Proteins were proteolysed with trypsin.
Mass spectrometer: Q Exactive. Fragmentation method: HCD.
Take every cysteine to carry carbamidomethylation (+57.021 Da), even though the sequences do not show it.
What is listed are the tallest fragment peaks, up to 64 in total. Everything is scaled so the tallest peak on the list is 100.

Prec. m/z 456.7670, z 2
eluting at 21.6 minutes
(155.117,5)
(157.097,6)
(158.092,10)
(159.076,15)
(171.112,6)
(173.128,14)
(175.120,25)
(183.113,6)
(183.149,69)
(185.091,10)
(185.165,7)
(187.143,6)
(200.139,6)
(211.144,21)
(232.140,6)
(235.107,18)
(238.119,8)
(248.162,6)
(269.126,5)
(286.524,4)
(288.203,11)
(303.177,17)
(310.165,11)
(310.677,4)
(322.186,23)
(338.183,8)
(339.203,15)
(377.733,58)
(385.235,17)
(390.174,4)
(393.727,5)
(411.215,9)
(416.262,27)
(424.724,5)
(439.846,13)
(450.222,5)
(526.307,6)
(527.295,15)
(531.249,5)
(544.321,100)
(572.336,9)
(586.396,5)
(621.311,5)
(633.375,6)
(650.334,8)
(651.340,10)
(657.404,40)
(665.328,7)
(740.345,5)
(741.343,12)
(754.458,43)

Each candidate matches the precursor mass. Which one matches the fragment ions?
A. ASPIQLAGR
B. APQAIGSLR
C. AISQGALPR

The answer is A. How many b and y ions match? 9 for A, 2 for B and 1 for C.

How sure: confident, 99%
Fragment ions:
175.120  y1
232.140  y2
303.177  y3
416.262  y4
544.321  y5
657.404  y6
754.458  y7
377.733  y7 2+
159.076  b2
158.092  y1-NH3
527.295  y5-NH3
238.119  b3-H2O
157.097  internal SP-CO
183.149  internal PI-CO
185.091  internal SP
211.144  internal PI
339.203  internal PIQ